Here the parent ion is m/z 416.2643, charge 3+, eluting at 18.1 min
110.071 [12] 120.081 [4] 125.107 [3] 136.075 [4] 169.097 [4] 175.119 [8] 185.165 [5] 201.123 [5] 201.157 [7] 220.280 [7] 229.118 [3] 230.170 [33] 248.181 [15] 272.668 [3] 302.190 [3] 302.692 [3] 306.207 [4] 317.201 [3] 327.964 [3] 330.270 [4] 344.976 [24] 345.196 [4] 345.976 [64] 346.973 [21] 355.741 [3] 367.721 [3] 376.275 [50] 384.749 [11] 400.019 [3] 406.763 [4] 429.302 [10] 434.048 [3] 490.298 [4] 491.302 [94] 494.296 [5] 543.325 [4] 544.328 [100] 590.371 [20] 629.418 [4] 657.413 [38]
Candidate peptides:
1) K[+229.1629]ADLVDK[+229.1629] 70%
2) [+229.1629]-KADLVDK[+229.1629] 5%
Neutral mass: 1245.771 Da
Fragment assignments, taking the likeliest candidate: 201.12 [internal DL-CO] | 229.12 [internal DL] | 230.17 [cleaved tag] | 272.67 [b3++] | 330.27 [a1] | 376.28 [y1] | 429.30 [b2] | 491.30 [y2] | 544.33 [b3] | 590.37 [y3] | 629.42 [a4] | 657.41 [b4]

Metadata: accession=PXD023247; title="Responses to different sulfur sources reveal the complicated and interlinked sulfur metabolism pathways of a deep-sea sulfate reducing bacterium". The origin of the sample is Oceanidesulfovibrio marinus. Sample details: run type: fraction series; strain: CS1; material: cells. Digestion was done with trypsin. The peptide ions were fragmented by HCD; the mass spectrometer was Q Exactive Plus.